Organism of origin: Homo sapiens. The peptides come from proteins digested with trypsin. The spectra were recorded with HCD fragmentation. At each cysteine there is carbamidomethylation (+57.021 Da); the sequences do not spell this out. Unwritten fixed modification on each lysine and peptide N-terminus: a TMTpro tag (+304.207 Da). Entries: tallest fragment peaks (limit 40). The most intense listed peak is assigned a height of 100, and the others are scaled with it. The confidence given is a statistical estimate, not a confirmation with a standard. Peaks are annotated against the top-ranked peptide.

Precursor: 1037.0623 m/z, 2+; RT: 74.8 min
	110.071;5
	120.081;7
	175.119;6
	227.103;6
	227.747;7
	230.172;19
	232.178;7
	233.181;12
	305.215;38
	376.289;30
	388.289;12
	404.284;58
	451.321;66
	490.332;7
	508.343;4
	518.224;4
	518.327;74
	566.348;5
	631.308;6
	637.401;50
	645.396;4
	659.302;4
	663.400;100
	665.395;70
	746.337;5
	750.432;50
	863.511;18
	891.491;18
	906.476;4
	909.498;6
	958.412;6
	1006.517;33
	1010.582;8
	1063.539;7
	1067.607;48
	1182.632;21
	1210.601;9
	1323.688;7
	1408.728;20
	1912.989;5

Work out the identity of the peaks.
451.32 y1+
566.35 y2+
663.40 y3+
750.43 y4+
863.51 y5+
1010.58 y6+
1067.61 y7+
1182.63 y8+
1408.73 y10+
404.28 b1+
518.33 b2+
665.40 b3+
891.49 b5+
1006.52 b6+
1063.54 b7+
1210.60 b8+
1323.69 b9+
645.40 y3-H2O+
376.29 a1+
490.33 a2+
637.40 a3+
227.10 internal PE
659.30 internal PEN(deam)GFL
120.08 immonium F
305.22 intact tag

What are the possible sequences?
VNFPEN(deam)GFLSPDK - near certain

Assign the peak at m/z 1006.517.
The m/z 1006.517 peak is b6+, meaning the first 6 residues (VNFPEN), charge 1+.